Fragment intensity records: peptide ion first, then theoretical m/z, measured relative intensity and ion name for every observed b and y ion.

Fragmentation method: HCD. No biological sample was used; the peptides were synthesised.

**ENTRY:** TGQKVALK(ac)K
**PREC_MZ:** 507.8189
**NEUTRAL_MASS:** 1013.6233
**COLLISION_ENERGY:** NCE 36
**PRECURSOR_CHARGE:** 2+
     mass abundance annotation
=============================
  147.113      0.48        y1
  159.076      0.31        b2
  287.135      0.32        b3
  317.218      0.96        y2
  364.755      0.11      y6^2
  415.230      0.13        b4
  428.784      0.05      y7^2
  430.302      0.38        y3
  457.295      0.26      y8^2
  501.340      0.89        y4
  514.298      0.33        b5
  585.336      0.29        b6
  600.408      1.00        y5
  698.420      0.39        b7
  728.503      0.66        y6
  856.561      0.05        y7
  868.525      0.08        b8
  913.583      0.05        y8

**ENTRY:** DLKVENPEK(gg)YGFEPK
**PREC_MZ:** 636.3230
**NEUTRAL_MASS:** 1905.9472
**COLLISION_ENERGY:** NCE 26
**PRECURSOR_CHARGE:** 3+
     mass abundance annotation
=============================
  147.113      0.07        y1
  229.118      0.12        b2
  244.166      0.67        y2
  357.213      0.09        b3
  370.684      0.04      y6^2
  373.208      0.04        y3
  456.282      0.15        b4
  463.235      0.07      b8^2
  491.753      0.24      y7^2
  520.277      0.06        y4
  577.298      0.48        y5
  584.304      0.23      b9^2
  585.324      0.22        b5
  604.801      0.87      y9^2
  661.822      0.13     y10^2
  665.836      0.05     b10^2
  699.367      0.73        b6
  726.344      0.06     y11^2
  740.361      1.00        y6
  767.880      0.04     b12^2
  775.878      0.21     y12^2
  832.402      0.15     b13^2
  839.925      0.37     y13^2
  925.463      0.21        b8
  982.499      0.48        y7
 1111.542      0.04        y8
 1167.600      0.05        b9

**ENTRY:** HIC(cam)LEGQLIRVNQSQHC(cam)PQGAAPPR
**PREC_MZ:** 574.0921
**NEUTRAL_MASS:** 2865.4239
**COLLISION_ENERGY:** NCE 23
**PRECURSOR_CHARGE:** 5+
     mass abundance annotation
=============================
  175.119      0.07        y1
  185.116      0.20      y3^2
  220.634      0.13      y4^2
  251.150      0.07        b2
  272.172      0.07        y2
  327.157      0.13      b5^2
  369.224      1.00        y3
  411.181      0.20        b3
  440.262      0.60        y4
  511.299      0.13        y5
  524.265      0.40        b4
  550.291      0.13     b14^3
  568.320      0.67        y6
  639.327      0.53     y17^3
  653.308      0.40        b5
  677.022      0.40     y18^3
  692.007      0.20     b17^3
  710.329      0.13        b6
  719.708      0.13     y19^3
  738.715      0.47     y20^3
  767.044      0.13     b19^3
  781.729      0.07     y21^3
  786.051      0.93     b20^3
  809.730      0.40     b21^3
  833.409      0.13     b22^3
  838.388      0.13        b7

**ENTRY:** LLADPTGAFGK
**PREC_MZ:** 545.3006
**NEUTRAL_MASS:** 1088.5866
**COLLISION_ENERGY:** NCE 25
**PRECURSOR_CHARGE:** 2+
     mass abundance annotation
=============================
  204.134      0.02        y2
  227.175      0.57        b2
  298.213      0.09        b3
  339.184      0.06      y7^2
  351.203      0.03        y3
  396.698      0.01      y8^2
  413.239      0.15        b4
  479.261      0.02        y5
  488.759      0.06     y10^2
  580.309      0.02        y6
  677.362      0.52        y7
  792.389      0.24        y8
  863.426      1.00        y9
  976.510      0.09       y10

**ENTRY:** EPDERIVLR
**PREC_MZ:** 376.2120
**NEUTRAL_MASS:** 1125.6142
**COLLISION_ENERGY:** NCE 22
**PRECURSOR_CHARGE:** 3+
     mass abundance annotation
=============================
  175.119      0.06        y1
  194.139      0.03      y3^2
  250.681      0.01      y4^2
  288.203      0.39        y2
  328.732      0.32      y5^2
  387.271      0.46        y3
  393.253      0.52      y6^2
  450.767      1.00      y7^2
  499.293      0.06      y8^2
  500.355      0.07        y4

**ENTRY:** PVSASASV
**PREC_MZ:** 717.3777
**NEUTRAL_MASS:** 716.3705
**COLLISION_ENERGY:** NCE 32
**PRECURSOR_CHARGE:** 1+
     mass abundance annotation
=============================
  197.128      0.74        b2
  205.118      0.20        y2
  276.155      0.05        y3
  284.160      1.00        b3
  355.198      0.70        b4
  363.187      0.10        y4
  442.230      0.50        b5
  513.267      0.31        b6
  521.257      0.10        y6
  600.299      0.20        b7

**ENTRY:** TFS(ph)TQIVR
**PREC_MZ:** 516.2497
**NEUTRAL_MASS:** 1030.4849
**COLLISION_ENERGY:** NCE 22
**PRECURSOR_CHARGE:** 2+
     mass abundance annotation
=============================
  175.119      0.17        y1
  249.123      0.53        b2
  274.187      0.15        y2
  387.271      0.12        y3
  416.122      0.05        b3
  465.726      0.20      y7^2
  515.330      0.13        y4
  616.378      0.19        y5
  645.228      0.04        b5
  758.312      0.03        b6
  783.376      1.00        y6
  857.380      0.02        b7
  930.444      0.02        y7

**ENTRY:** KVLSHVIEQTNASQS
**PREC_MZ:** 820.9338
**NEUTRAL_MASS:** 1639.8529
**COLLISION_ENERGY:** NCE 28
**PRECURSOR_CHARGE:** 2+
     mass abundance annotation
=============================
  234.108      0.41        y2
  321.140      0.19        y3
  392.178      0.09        y4
  506.221      0.14        y5
  565.346      0.21        b5
  607.268      0.10        y6
  625.349      0.28     b11^2
  660.867      1.00     b12^2
  664.414      0.41        b6
  704.383      0.56     b13^2
  768.412      0.78     b14^2
  777.498      0.64        b7
  864.369      0.13        y8
  906.541      0.32        b8
 1034.599      0.27        b9
 1135.647      0.24       b10
 1249.690      0.17       b11
 1320.727      0.29       b12
 1407.759      0.16       b13

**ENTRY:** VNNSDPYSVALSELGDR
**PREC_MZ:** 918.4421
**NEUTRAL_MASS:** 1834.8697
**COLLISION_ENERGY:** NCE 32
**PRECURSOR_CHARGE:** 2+
     mass abundance annotation
=============================
  175.119      0.13        y1
  214.119      0.24        b2
  290.146      0.01        y2
  328.162      0.08        b3
  347.167      0.07        y3
  415.194      0.04        b4
  460.251      0.11        y4
  530.221      0.10        b5
  589.294      0.06        y5
  653.836      0.04     y12^2
  676.326      0.22        y6
  789.410      0.17        y7
  860.447      0.41        y8
  877.369      0.02        b8
  959.516      0.17        y9
  976.437      0.01        b9
 1046.548      0.26       y10
 1209.611      0.11       y11
 1306.664      1.00       y12
 1421.691      0.13       y13
 1508.723      0.07       y14
 1622.766      0.03       y15

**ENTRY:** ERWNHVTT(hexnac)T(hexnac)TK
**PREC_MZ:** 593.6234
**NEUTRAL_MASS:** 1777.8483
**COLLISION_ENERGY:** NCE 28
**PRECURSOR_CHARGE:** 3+
     mass abundance annotation
=============================
  147.113      0.16        y1
  248.160      0.29        y2
  286.151      0.10        b2
  362.170      1.00      b5^2
  411.704      0.55      b6^2
  462.228      0.14      b7^2
  586.273      0.25        b4
  723.332      0.90        b5
  822.401      0.48        b6
  923.448      0.13        b7

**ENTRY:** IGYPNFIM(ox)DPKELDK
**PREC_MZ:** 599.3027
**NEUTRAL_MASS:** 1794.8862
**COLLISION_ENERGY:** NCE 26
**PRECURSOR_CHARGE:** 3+
     mass abundance annotation
=============================
  147.113      0.04        y1
  171.113      0.08        b2
  262.140      0.02        y2
  334.176      0.11        b3
  365.211      0.16      y6^2
  375.224      0.02        y3
  496.242      0.01      y8^2
  504.266      0.01        y4
  552.784      0.03      y9^2
  626.318      0.05     y10^2
  683.340      0.07     y11^2
  692.340      0.01        b6
  729.414      0.09        y6
  731.866      1.00     y12^2
  813.398      0.07     y13^2
  841.908      0.20     y14^2
  844.441      0.01        y7
  991.477      0.02        y8
 1104.561      0.01        y9
 1251.629      0.01       y10

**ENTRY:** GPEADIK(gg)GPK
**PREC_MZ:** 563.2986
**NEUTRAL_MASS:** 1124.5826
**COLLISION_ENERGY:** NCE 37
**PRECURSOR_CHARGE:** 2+
     mass abundance annotation
=============================
  147.113      0.06        y1
  155.081      0.90        b2
  244.166      0.19        y2
  284.124      0.45        b3
  301.187      0.81        y3
  355.161      0.08        b4
  470.188      0.09        b5
  534.788      0.26      y9^2
  543.325      0.61        y4
  583.272      0.03        b6
  656.409      0.47        y5
  771.436      0.66        y6
  825.410      0.03        b7
  842.473      1.00        y7
  971.516      0.68        y8

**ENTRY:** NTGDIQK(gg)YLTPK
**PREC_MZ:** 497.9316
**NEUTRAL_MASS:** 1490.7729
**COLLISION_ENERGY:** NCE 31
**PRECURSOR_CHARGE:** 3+
     mass abundance annotation
=============================
  147.113      0.28        y1
  216.098      0.22        b2
  244.166      1.00        y2
  345.213      0.56        y3
  388.146      0.06        b4
  432.253      0.14      y6^2
  458.297      0.25        y4
  496.282      0.07      y7^2
  501.230      0.05        b5
  552.824      0.12      y8^2
  621.361      0.61        y5
  638.848      0.12     y10^2
  689.372      0.14     y11^2
  863.499      0.32        y6
  991.557      0.10        y7